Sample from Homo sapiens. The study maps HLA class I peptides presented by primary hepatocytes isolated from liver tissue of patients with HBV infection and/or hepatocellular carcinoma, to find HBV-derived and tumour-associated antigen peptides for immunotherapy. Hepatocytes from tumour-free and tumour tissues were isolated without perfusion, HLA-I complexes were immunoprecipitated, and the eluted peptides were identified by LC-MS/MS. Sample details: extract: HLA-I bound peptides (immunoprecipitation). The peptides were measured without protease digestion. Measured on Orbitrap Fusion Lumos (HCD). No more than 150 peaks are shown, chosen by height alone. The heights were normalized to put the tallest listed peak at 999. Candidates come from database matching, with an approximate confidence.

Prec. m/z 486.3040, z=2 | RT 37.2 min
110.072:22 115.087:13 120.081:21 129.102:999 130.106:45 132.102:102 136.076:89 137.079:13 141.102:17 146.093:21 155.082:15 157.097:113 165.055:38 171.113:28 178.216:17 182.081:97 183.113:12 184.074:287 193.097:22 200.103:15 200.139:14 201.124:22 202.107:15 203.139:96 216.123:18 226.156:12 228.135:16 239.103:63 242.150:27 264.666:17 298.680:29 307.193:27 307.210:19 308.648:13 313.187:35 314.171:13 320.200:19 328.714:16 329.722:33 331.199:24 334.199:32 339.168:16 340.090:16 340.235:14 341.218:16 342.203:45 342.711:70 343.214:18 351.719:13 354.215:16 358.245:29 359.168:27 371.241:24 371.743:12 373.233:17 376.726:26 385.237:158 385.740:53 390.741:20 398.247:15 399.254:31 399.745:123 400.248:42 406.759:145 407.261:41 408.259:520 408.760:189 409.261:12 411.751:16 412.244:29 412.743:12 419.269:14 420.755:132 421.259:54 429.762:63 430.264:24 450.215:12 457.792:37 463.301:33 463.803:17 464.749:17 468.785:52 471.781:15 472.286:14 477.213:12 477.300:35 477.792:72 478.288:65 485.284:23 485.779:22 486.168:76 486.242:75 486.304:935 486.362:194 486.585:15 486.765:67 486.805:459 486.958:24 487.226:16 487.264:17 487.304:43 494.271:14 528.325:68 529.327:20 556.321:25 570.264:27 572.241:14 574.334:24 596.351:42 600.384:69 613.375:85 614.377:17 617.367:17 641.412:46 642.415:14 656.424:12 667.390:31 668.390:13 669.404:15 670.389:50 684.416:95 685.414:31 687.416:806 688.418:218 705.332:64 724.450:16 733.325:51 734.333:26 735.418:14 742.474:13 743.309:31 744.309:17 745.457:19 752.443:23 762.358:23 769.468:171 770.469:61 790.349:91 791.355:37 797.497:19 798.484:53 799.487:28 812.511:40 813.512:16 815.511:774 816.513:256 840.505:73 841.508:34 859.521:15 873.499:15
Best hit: GVKSRIQAL
Probability correct: 0.99
Formula: C42H78N14O12
Explained intensity: 64%
Backbone bonds with an ion: 8 of 8
Protein's organism: Homo sapiens
Order not fixed by the main ion series: none
What each peak is:
- 129.102: a2
- 486.304: prec++
- 687.416: y6
- 815.511: y7
- 408.259: y7++
- 816.513: y7 isotope
- 688.418: y6 isotope
- 408.760: y7++ isotope
- 769.468: b7
- 385.237: b7++
- 420.755: b8++
- 399.745: y7-NH3++
- 157.097: b2
- 132.102: y1
- 203.139: y2
- 840.505: b8
- 477.792: prec-NH3++
- 600.384: y5
- 528.325: b5
- 770.469: b7 isotope
- 421.259: b8++ isotope
- 798.484: y7-NH3
- 385.740: b7++ isotope
- 670.389: y6-NH3
- 641.412: b6
- 130.106: a2 isotope
- 400.248: y7-NH3++ isotope
- 812.511: a8
- 457.792: y8++
- 313.187: y3-H2O
- 477.300: prec-H2O++
- 841.508: b8 isotope
- 399.254: y7-H2O++
- 412.244: b8-NH3++
- 799.487: y7-NH3 isotope
- 242.150: int IQ
- 376.726: b7-NH3++
- 331.199: y3
- 752.443: b7-NH3
- 485.284: int SRIQ
- 529.327: b5 isotope
- 797.497: y7-H2O
- 264.666: b5++
- 411.751: b8-H2O++
- 813.512: a8 isotope
- 354.215: b4-H2O
- 200.103: int QA
- 669.404: y6-H2O
- 642.415: b6 isotope
- 314.171: y3-NH3
- 412.743: b8-NH3++ isotope
- 409.261: y7++ 2nd isotope